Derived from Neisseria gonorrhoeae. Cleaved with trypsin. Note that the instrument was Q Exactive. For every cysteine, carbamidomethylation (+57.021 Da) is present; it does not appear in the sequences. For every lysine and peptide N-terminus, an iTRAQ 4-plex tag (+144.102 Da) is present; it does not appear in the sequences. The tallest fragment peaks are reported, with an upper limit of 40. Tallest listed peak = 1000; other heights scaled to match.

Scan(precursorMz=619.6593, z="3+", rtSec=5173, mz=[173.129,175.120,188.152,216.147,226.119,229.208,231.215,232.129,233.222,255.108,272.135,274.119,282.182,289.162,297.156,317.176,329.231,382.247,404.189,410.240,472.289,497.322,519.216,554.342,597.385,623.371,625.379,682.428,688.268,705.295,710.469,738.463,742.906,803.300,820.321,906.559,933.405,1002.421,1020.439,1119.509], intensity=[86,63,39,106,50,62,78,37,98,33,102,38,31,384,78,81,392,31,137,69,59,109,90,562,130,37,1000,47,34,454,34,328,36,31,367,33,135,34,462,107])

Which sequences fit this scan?
ALPAGALVSLDWDDNR (confidence 99%)

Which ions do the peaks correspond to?
y1	175.120
a1	188.152
b1	216.147
int PAG	226.119
y2-NH3	272.135
int LPA	282.182
y2	289.162
int PAGA	297.156
b2	329.231
y3	404.189
int PAGAL	410.240
b4	497.322
y4	519.216
b5	554.342
a6	597.385
b6	625.379
y5-NH3	688.268
y5	705.295
a7	710.469
b7	738.463
y6-NH3	803.300
y6	820.321
b9-H2O	906.559
y7	933.405
y8-H2O	1002.421
y8	1020.439
y9	1119.509

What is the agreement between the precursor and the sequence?
The mass error is +0.6 ppm, as the calculated m/z is 619.6589.

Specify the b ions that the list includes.
b1, b2, b4, b5, b6 and b7.

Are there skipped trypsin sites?
No.

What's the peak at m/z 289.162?
It is y2 at m/z 289.162: the last 2 residues (NR), charge 1+.